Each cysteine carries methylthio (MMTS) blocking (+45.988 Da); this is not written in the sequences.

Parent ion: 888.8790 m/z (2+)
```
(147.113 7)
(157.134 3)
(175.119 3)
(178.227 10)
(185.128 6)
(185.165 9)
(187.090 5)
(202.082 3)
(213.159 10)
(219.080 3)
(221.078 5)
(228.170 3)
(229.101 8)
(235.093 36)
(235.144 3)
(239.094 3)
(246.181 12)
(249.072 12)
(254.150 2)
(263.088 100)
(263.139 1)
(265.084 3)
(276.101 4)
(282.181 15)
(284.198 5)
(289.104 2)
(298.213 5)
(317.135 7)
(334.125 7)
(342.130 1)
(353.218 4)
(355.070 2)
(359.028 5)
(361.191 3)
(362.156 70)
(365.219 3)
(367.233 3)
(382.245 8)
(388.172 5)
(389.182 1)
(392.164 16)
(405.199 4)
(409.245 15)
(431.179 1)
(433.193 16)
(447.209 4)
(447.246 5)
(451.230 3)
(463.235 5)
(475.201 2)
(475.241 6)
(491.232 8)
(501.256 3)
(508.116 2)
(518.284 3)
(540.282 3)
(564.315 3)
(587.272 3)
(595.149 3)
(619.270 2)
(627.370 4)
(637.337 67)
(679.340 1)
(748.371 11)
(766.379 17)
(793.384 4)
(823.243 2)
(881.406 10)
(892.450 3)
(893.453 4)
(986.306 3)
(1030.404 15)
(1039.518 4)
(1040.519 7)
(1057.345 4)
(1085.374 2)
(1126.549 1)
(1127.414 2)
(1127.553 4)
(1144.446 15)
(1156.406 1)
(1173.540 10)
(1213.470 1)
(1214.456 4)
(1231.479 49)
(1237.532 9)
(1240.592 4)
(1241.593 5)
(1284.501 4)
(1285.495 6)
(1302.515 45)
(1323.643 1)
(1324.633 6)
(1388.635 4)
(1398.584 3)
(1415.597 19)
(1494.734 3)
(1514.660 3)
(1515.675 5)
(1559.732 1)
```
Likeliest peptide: LCVLASNCDEPMYVK
Est. probability: 0.99
Error: +0.5 ppm
Bonds covered: 13 of 14
Residues the ladder does not order: L1-C2
Assignments: 147.113: y1 +K, 246.181: y2 +V, 409.245: y3 +Y, 540.282: y4 +M, 637.337: y5 +P, 766.379: y6 +E, 881.406: y7 +D, 1030.404: y8 +C, 1144.446: y9 +N, 1231.479: y10 +S, 1302.515: y11 +A, 1415.597: y12 +L, 1514.660: y13 +V, 263.088: b2 +LC, 362.156: b3 +V, 475.241: b4 +L, 228.170: y2-H2O, 748.371: y6-H2O, 1127.414: y9-NH3, 1213.470: y10-H2O, 1214.456: y10-NH3, 1284.501: y11-H2O, 1285.495: y11-NH3, 1398.584: y12-NH3, 235.093: a2, 447.246: a4, 157.134: int. LA-CO, 185.128: int. LA, 185.165: int. VL-CO, 202.082: int. SN, 213.159: int. VL, 221.078: int. CV-CO, 229.101: int. PM, 235.144: int. YV-CO, 249.072: int. CV, 263.139: int. YV, 284.198: int. VLA, 342.130: int. DEP, 392.164: int. PMY, 433.193: int. CVLA, 491.232: int. PMYV, 508.116: int. NCDE, 1515.675: y13 isotope

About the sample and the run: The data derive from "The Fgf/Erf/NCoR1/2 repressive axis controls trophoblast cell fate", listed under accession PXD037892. The origin of the sample is Mus musculus. Peptides were generated by digestion with trypsin. Fragmentation: HCD.